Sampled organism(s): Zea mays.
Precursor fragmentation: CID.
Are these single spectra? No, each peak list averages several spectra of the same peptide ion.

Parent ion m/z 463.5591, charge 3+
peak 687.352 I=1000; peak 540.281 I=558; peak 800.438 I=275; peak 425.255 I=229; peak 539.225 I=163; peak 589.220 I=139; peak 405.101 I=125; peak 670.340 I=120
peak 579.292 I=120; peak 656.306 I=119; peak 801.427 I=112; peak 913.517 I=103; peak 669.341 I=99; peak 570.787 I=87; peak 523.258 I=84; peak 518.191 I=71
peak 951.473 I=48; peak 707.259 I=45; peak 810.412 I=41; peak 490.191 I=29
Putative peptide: AC[Carbamidomethyl]EDLIFN[Deamidated]HLR
Estimated probability: 0.99
Alternatives: none close
Explained intensity: 76%
Assignments:
internal-C[Carbamidomethyl]ED: 405.101
y3: 425.255
internal-C[Carbamidomethyl]EDL: 518.191
y4-17: 523.258
y4: 540.281
y9^2: 579.292
b5: 589.220
y5: 687.352
y6: 800.438
y7: 913.517